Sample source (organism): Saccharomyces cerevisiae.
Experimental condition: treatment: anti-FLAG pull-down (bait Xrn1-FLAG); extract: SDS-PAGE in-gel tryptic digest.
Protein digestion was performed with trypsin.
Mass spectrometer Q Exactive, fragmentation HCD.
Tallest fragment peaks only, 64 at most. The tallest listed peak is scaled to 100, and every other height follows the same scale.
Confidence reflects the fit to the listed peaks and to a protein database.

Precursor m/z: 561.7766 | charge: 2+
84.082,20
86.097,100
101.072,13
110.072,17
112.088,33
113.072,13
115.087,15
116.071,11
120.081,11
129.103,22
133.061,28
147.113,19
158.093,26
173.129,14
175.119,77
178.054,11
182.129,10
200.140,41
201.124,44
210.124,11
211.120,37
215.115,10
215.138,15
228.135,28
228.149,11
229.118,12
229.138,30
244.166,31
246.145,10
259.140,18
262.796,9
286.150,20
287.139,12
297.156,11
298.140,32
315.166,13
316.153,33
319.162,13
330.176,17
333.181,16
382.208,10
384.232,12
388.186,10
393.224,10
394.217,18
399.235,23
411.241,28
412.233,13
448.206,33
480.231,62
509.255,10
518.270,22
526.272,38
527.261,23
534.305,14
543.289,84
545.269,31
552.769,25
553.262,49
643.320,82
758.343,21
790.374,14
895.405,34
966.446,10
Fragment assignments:
ion	m/z
y1	175.119
y5	643.320
y6	758.343
y7	895.405
y7++	448.206
b2	228.149
b4	480.231
y1-NH3	158.093
y2-NH3	215.115
b2-NH3	211.120
p-H2O++	552.769
p-NH3++	553.262
imm(H)	110.072
imm(R-NH3)	112.088
imm(F)	120.081
Candidates: {"ARHDYFTGR": 0.99}
Modifications: none; Monoisotopic mass: 1121.5366 Da; Share of listed intensity explained: 33%; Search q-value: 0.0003; From protein: Low-affinity Fe(2+) transport protein (FET4, P40988); Location: 297-305; Precursor neutral mass: 1121.539 Da; Residues the ladder does not order: A1-R2, Y5-G8